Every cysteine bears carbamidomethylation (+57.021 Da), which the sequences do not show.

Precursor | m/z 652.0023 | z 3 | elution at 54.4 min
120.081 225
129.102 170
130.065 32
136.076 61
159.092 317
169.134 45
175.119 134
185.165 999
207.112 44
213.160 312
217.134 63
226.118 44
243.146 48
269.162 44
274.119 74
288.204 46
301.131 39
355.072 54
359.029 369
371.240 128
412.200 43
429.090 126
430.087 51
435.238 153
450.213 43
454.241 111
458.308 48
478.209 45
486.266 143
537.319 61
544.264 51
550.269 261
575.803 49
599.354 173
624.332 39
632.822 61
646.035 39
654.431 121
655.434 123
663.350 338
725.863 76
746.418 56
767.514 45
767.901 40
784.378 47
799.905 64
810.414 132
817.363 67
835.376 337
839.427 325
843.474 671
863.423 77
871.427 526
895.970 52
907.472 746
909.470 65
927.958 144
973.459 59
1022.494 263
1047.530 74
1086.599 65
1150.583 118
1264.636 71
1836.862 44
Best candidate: VLGSFWNKDPFLDM(+15.99)IR
Confidence in the match: 99%
Mods: oxidation on M14; Molecular formula: C91H136N22O24S; Theoretical neutral mass: 1952.9819 Da; Error: +1.6 ppm; Backbone bonds with an ion: 13 of 15; Measured neutral mass: 1952.985 Da
Annotation:
175.119	y1
288.204	y2
435.238	y3
550.269	y4
663.350	y5
810.414	y6
907.472	y7
454.241	y7²⁺
1022.494	y8
1150.583	y9
575.803	y9²⁺
1264.636	y10
632.822	y10²⁺
725.863	y11²⁺
871.427	y14²⁺
927.958	y15²⁺
213.160	b2
1047.530	b9
371.240	y3-CH4SO
599.354	y5-CH4SO
746.418	y6-CH4SO
843.474	y7-CH4SO
1086.599	y9-CH4SO
839.427	y14-CH4SO²⁺
895.970	y15-CH4SO²⁺
486.266	b5-H2O
185.165	a2
243.146	internal NK
301.131	internal WN
478.209	internal GSFW
120.081	imm F
159.092	imm W

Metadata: Taxon: Homo sapiens. Note that fragmentation was by HCD.